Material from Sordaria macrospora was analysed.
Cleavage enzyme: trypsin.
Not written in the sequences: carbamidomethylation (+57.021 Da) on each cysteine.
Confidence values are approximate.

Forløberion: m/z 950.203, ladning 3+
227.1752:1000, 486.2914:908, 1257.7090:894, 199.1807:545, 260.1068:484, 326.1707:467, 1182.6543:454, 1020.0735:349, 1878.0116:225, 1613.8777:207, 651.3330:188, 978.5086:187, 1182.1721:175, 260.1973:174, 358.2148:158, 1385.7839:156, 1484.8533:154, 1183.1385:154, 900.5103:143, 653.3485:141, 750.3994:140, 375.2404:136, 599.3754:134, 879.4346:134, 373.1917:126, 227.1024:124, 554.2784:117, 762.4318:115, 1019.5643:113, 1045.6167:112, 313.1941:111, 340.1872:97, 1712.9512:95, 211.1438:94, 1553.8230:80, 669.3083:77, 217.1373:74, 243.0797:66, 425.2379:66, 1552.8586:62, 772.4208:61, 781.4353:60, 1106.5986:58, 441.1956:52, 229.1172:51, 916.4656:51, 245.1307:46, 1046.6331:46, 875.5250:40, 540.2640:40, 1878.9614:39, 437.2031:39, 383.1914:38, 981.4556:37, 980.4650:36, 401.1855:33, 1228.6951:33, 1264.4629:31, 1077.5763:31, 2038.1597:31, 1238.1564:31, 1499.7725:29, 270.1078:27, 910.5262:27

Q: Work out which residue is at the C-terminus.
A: Lysine, symbol K.

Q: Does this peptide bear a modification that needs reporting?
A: The answer is no.

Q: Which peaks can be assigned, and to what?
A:
| m/z | ion |
|---|---|
| 260.1973 | y2 +IK |
| 486.2914 | y4 +PE |
| 599.3754 | y5 +L |
| 762.4318 | y6 +Y |
| 875.5250 | y7 +I |
| 1045.6167 | y9 +GI |
| 1257.7090 | y11 +PD |
| 1385.7839 | y12 +K |
| 1484.8533 | y13 +V |
| 1712.9512 | y15 +VE |
| 2038.1597 | y18 +PLD |
| 1019.5643 | y18^2 |
| 227.1752 | b2 +IL |
| 358.2148 | b3 +M |
| 1182.1721 | b21^2 |
| 199.1807 | a2 |
| 211.1438 | PL internal |
| 217.1373 | LM-28 internal |
| 227.1024 | PE internal |
| 229.1172 | LD internal |
| 245.1307 | LM internal |
| 260.1068 | MQ internal |
| 270.1078 | PDG internal |
| 326.1707 | PLD internal |
| 340.1872 | LPE internal |
| 373.1917 | LMQ internal |
| 383.1914 | PDGI internal |
| 425.2379 | PLDV internal |
| 441.1956 | DPLD internal |
| 554.2784 | PLDVE internal |
| 651.3330 | PLDPLD internal |
| 653.3485 | PLDVEV internal |

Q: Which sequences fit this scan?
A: ILMQPLDPLDVEVKPDGIIYLPEIK 90%